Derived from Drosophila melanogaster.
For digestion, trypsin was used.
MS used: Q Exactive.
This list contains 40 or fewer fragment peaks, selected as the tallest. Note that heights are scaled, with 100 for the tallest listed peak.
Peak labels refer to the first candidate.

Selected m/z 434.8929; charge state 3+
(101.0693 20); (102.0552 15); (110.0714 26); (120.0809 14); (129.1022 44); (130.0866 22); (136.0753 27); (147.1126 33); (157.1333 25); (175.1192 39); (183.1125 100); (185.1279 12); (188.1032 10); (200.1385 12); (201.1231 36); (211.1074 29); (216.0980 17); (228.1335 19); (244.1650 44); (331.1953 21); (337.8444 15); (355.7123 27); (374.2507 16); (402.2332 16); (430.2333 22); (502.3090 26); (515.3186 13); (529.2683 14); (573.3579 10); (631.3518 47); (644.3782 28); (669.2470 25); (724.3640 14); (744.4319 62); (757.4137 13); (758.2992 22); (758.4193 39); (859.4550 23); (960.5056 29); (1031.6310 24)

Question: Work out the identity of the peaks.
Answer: 175.1192 (y(1) +R); 374.2507 (y(3) +AK); 502.3090 (y(4) +Q); 631.3518 (y(5) +E); 744.4319 (y(6) +L); 859.4550 (y(7) +D); 430.2333 (y(7)^2); 960.5056 (y(8) +T); 529.2683 (y(9)-NH3^2); 211.1074 (b(2)-H2O); 102.0552 (a(1)); 201.1231 (a(2)); 101.0693 (immonium Q)

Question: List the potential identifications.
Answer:
  EVNTDLEQAKR - 0.99
Probably mixed in: LNQLASPK (2+), giving 147.1126 (y(1)); 228.1335 (b(2)); 244.1650 (y(2)); 331.1953 (y(3)); 402.2332 (y(4)); 515.3186 (y(5)); 757.4137 (y(7))